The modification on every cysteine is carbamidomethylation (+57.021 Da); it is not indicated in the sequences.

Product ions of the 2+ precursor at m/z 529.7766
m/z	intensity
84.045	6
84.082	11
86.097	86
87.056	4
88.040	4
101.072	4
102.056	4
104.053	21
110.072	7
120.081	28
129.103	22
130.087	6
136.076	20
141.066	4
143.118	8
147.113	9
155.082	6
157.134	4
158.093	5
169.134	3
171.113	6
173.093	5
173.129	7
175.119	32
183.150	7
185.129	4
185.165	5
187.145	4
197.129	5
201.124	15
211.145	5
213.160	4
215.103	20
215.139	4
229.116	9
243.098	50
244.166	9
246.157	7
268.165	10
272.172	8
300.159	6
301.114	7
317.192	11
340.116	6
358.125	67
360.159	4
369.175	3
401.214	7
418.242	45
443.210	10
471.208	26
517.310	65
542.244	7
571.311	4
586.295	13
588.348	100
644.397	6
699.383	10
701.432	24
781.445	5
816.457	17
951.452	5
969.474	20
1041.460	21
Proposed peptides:
- [Formyl]-DVDLAVTAAR | strong, 85%
PTMs: formylation on the N-terminus
Mass error: -1.6 ppm
Organism: Sordaria macrospora
Precursor neutral mass: 1057.539 Da
Stretches of unproven order: D1-V2
Peak annotations:
* 86.097 = Imm-L/I
* 88.040 = Imm-D
* 143.118 = internal AV-CO
* 155.082 = internal TA-H2O
* 157.134 = internal LA-CO
* 158.093 = y1-NH3
* 171.113 = internal AV
* 173.093 = internal TA
* 173.129 = internal VT-CO
* 175.119 = y1
* 185.129 = internal LA
* 201.124 = internal VT
* 215.103 = a2
* 243.098 = b2
* 246.157 = y2
* 317.192 = y3
* 340.116 = b3-H2O
* 358.125 = b3
* 401.214 = y4-NH3
* 418.242 = y4
* 471.208 = b4
* 517.310 = y5
* 542.244 = b5
* 588.348 = y6
* 701.432 = y7
* 816.457 = y8

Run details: Source organism: Sordaria macrospora. Conditions of this sample: material: mycelium; medium: Sordaria Westergaard's medium with 50 nM biotin and 40 mg/L arginine; time: 4 days growth; treatment: biotin boost 10 µM, 30 min; extract: biotin affinity purification (Strep-Tactin). Digestion: trypsin. MS used: Q Exactive HF. Note that fragments of known charge are reported as if singly charged.